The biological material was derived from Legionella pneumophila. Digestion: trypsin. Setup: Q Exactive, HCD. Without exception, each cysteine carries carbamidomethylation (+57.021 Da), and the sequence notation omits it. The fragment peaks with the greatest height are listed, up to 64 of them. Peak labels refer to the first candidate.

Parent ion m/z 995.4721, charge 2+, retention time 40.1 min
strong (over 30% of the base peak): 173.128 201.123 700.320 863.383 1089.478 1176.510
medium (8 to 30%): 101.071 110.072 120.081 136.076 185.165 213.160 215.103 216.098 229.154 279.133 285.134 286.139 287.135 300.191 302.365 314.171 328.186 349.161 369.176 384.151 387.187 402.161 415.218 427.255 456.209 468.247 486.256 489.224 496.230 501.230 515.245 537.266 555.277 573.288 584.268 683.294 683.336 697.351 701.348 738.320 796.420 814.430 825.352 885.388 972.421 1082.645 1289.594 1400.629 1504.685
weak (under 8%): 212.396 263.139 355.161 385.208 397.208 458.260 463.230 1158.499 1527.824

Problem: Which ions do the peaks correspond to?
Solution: [(489.224, "y(3)"), (700.320, "y(5)"), (863.383, "y(6)"), (1089.478, "y(8)"), (1176.510, "y(9)"), (1289.594, "y(10)"), (1504.685, "y(12)"), (201.123, "b(2)"), (300.191, "b(3)"), (415.218, "b(4)"), (486.256, "b(5)"), (573.288, "b(6)"), (701.348, "b(7)"), (814.430, "b(8)"), (683.294, "y(5)-NH3"), (1158.499, "y(9)-H2O"), (1400.629, "y(11)-NH3"), (397.208, "b(4)-H2O"), (468.247, "b(5)-H2O"), (555.277, "b(6)-H2O"), (683.336, "b(7)-H2O"), (796.420, "b(8)-H2O"), (173.128, "a(2)"), (458.260, "a(5)"), (215.103, "int VD"), (216.098, "int SQ"), (285.134, "int HF"), (286.139, "int VDA"), (287.135, "int ASQ"), (314.171, "int VVD"), (349.161, "int PNH"), (385.208, "int VVDA"), (402.161, "int DASQ"), (496.230, "int PNHF"), (738.320, "int PEYPNH"), (101.071, "Imm-Q"), (110.072, "Imm-H"), (120.081, "Imm-F"), (136.076, "Imm-Y")]

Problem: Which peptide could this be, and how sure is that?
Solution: TVVDASQISPEYPNHFW
Assignment confidence: 0.99
Alternatives: none

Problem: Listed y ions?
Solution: y3, y5, y6, y8, y9, y10 and y12.

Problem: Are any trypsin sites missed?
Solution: The peptide contains none.

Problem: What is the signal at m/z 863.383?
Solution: Assignment for m/z 863.383: y(6), i.e. the last 6 residues (YPNHFW), charge 1+.

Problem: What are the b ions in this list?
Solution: b2, b3, b4, b5, b6, b7 and b8.